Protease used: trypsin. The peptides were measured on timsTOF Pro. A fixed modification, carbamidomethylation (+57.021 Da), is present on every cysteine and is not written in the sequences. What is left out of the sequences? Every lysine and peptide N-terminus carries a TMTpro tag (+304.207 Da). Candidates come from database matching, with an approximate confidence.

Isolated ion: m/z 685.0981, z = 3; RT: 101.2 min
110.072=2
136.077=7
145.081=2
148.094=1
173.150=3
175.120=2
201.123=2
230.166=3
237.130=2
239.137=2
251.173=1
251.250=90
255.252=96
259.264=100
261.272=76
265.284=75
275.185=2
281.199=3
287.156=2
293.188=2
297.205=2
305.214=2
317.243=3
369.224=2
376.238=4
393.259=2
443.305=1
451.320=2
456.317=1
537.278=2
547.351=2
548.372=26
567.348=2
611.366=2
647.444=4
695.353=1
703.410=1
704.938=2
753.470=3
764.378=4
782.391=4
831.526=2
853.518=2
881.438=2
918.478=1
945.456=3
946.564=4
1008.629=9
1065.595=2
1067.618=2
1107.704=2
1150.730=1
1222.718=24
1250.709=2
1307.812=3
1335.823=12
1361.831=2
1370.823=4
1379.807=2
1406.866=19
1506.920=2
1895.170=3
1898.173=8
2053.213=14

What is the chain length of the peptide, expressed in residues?
Peptide length = 11 residues.

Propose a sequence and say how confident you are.
1. VKGDVDLAVPK - 0.99

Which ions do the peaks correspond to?
548.372 = y2, 1222.718 = b6, 1406.866 = b8, 1335.823 = b7, 1008.629 = b4, 647.444 = y3, 753.470 = b9++, 1307.812 = a7, 451.320 = y1, 1107.704 = b5, 305.214 = whole tag

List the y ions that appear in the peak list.
y1, y2 and y3.

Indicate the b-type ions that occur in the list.
b4, b5, b6, b7, b8 and b9.

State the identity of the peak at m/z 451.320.
m/z 451.320 is due to y1, that is, the last residue (K), charge 1+.